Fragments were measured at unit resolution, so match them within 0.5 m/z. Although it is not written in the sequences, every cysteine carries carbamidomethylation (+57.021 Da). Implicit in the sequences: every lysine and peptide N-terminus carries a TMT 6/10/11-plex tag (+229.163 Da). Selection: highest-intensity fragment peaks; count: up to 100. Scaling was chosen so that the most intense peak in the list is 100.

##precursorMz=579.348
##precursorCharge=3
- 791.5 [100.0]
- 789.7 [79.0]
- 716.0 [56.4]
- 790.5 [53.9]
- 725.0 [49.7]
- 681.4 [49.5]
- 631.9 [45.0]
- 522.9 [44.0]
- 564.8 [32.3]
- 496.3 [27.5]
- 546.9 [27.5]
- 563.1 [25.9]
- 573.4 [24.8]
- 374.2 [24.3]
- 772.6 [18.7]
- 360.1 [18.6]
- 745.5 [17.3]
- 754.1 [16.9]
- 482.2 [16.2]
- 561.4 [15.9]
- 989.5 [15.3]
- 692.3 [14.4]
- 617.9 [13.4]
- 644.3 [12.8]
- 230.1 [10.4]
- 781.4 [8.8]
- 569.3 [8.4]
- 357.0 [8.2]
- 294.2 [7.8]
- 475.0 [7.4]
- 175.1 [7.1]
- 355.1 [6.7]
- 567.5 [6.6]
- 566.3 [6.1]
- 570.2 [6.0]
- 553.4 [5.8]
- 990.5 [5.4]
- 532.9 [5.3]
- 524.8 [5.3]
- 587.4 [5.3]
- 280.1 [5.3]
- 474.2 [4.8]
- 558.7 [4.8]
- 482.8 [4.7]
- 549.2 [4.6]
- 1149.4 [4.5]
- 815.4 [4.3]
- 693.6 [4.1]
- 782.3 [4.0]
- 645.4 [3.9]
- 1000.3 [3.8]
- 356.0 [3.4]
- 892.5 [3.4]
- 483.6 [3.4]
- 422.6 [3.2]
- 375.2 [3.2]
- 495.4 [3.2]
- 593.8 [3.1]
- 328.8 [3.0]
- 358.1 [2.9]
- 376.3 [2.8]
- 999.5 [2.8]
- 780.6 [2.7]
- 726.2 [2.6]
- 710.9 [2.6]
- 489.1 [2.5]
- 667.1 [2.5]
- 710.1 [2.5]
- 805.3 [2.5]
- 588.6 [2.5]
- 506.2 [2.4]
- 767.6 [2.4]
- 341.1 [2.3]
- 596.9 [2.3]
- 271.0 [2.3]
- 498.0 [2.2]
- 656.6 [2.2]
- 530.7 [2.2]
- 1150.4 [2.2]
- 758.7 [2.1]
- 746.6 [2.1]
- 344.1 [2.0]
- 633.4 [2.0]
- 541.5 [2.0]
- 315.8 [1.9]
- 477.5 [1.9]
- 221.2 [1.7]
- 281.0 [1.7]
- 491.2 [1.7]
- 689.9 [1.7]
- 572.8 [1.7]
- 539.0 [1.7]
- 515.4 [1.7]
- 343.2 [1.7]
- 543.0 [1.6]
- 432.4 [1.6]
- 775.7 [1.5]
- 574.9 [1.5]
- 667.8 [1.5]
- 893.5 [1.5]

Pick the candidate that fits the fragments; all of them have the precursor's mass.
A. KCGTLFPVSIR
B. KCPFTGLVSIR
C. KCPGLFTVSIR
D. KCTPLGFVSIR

Answer: B

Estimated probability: 99%
Ion assignments: 175.1 (y1+), 374.2 (b2++), 474.2 (y4+), 495.4 (y9++), 496.3 (b4++), 546.9 (b5++), 569.3 (y5-H2O+), 573.4 (p-H2O+++), 631.9 (b7++), 644.3 (y6+), 645.4 (y6+ M+1), 681.4 (b8++), 716.0 (b9-H2O++), 725.0 (b9++), 745.5 (y7+), 746.6 (y7+ M+1), 772.6 (b10-H2O++), 781.4 (b10++), 892.5 (y8+), 893.5 (y8+ M+1), 989.5 (y9+), 990.5 (y9+ M+1)